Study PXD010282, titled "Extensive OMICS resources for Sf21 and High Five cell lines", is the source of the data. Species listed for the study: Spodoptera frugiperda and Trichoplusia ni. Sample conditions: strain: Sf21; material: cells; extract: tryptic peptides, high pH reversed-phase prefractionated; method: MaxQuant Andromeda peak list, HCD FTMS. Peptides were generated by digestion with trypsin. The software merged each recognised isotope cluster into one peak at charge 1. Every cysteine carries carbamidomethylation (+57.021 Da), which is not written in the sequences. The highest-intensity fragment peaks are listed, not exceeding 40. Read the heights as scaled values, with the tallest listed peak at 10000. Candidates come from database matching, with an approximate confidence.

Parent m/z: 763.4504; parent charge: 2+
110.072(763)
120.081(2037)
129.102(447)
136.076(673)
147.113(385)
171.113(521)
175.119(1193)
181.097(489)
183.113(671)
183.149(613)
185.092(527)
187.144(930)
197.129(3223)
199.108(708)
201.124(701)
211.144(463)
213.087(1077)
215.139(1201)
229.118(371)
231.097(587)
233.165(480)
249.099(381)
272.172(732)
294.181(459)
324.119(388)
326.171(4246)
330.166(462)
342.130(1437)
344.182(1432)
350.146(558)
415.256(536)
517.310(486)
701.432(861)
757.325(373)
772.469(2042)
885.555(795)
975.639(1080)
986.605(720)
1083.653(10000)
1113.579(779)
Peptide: LTEVPTIAAITQIR 0.99
Backbone bonds with an ion: 9 of 13 | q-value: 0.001 | Neutral mass: 1524.886 Da
Assigned peaks:
110.072(763) "?"
120.081(2037) "?"
129.102(447) "?"
136.076(673) "?"
147.113(385) "?"
171.113(521) "int PT-CO"
175.119(1193) "y1"
181.097(489) "int PT-H2O"
183.113(671) "?"
183.149(613) "?"
185.092(527) "?"
187.144(930) "a2"
197.129(3223) "b2-H2O"
199.108(708) "int PT"
201.124(701) "int EV-CO"
211.144(463) "?"
213.087(1077) "int TE-H2O"
215.139(1201) "b2"
229.118(371) "int EV"
231.097(587) "int TE"
233.165(480) "?"
249.099(381) "?"
272.172(732) "?"
294.181(459) "?"
324.119(388) "?"
326.171(4246) "b3-H2O"
330.166(462) "int TEV"
342.130(1437) "?"
344.182(1432) "b3"
350.146(558) "?"
415.256(536) "?"
517.310(486) "y4"
701.432(861) "y6"
757.325(373) "?"
772.469(2042) "y7"
885.555(795) "y8"
975.639(1080) "?"
986.605(720) "y9"
1083.653(10000) "y10"
1113.579(779) "?"